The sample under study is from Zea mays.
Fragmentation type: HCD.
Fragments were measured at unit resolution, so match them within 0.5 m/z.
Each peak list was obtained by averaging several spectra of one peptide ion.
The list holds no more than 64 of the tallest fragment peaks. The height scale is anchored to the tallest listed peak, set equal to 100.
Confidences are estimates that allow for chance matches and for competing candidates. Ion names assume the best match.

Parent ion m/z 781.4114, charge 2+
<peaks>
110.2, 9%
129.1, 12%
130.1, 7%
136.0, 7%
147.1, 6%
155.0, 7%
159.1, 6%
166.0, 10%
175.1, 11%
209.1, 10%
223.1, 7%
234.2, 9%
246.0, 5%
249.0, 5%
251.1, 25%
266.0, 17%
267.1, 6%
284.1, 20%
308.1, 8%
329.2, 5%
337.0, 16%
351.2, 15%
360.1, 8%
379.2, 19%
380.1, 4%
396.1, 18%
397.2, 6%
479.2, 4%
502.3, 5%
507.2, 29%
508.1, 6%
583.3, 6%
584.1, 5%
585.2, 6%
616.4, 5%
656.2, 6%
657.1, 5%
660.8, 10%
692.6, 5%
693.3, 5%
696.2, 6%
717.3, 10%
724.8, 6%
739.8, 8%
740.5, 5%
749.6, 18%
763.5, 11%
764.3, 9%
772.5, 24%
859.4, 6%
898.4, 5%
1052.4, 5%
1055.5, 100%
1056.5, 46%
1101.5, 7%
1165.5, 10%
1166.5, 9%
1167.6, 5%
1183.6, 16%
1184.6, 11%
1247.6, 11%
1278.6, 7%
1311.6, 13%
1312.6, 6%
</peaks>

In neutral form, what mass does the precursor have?
1560.808 Da. Working: subtract the proton mass 1.00728 from the m/z, then multiply by 2.

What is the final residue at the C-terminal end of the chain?
K = lysine.

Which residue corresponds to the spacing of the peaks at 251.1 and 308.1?
They sit 57.0 apart, and that matches glycine (G) (residue mass 57.0).

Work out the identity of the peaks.
147.1 y1; 284.1 y2; 1311.6 y13; 656.2 y13^2+; 724.8 y14^2+; 251.1 b2; 308.1 b3; 1052.4 b11; 1165.5 b12; 1278.6 b13; 129.1 y1-18; 266.0 y2-18; 379.2 y3-18; 502.3 b5-18; 223.1 a2; 696.2 a7; 763.5 y7-18 or b8-18; 772.5 precursor-18^2+; 110.2 imm H; 1166.5 b12 M+1; 1312.6 y13 M+1

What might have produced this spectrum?
LHGPDM(ox)GGSIALIHK
Estimated probability: 99%